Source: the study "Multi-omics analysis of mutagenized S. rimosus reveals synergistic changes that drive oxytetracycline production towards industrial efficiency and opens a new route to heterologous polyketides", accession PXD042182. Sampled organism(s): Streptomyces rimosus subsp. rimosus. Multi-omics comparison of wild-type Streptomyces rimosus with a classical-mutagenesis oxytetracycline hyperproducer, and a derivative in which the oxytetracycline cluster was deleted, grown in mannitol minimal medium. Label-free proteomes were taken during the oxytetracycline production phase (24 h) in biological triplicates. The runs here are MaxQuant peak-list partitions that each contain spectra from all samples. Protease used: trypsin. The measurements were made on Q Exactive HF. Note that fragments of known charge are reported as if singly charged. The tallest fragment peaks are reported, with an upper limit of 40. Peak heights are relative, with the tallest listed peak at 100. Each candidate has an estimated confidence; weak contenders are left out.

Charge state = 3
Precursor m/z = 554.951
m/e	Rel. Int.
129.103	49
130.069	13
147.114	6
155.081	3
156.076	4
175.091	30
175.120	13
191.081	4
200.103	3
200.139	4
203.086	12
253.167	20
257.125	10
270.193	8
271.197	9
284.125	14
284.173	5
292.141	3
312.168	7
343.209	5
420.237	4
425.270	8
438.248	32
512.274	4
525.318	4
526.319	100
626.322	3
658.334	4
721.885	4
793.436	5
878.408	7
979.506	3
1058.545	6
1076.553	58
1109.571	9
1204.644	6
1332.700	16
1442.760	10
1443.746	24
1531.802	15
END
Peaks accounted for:
ion	m/z
y1	147.114
y2	284.173
y4	438.248
y8	793.436
y10	979.506
y11	1076.553
y12	1204.644
y14	1332.700
y16	1531.802
b2	203.086
y1-H2O	129.103
y4-H2O	420.237
y11-H2O	1058.545
y15-H2O	1442.760
y15-NH3	1443.746
y15-H2O++	721.885
a2	175.091
internal-PG	155.081
internal-AQ	200.103
internal-AK	200.139
internal-AQG	257.125
internal-PGE	284.125
internal-PGH	292.141
Proposed peptides:
- MAQGAKPGEGGQLPGHK, 99%
Chemical formula: C70H115N23O22S
Calculated monoisotopic mass: 1661.8308 Da
Matched intensity: 59%
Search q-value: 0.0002
Species: Streptomyces rimosus
Residues whose order the peaks leave open: G4-A5, G8-E9, G10-L13, P14-G15